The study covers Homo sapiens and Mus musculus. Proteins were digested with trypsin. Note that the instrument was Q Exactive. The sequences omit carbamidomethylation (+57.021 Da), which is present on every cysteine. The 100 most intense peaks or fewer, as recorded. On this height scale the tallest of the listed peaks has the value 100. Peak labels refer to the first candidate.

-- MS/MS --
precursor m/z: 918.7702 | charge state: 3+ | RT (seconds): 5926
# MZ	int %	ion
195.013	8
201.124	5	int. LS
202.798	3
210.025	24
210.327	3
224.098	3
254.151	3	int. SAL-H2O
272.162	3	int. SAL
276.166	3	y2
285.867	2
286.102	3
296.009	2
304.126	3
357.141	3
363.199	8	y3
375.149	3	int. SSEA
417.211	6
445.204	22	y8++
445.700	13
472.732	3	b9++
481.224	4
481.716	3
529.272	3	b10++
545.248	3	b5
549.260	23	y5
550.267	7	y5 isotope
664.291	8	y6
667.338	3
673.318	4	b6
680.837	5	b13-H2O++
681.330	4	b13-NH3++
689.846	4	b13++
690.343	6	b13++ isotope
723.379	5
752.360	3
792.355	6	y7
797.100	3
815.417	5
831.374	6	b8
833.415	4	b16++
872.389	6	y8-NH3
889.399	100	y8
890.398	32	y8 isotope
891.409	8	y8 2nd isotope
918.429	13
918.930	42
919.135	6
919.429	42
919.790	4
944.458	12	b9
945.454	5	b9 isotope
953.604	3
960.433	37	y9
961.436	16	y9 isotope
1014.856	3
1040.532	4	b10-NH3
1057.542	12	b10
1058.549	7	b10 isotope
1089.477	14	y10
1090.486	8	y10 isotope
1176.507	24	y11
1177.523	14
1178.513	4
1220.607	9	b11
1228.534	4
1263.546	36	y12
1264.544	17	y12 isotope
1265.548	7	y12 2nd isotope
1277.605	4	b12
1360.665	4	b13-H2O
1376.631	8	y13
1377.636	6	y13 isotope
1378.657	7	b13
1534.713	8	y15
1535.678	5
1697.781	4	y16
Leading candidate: MGKNNQSALLYGTLSSEAPQDGESTR
P(correct): 99%
Mass error: -1.4 ppm
Explained intensity: 69%
Bond coverage: 18 of 25
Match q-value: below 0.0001
Taxon: Homo sapiens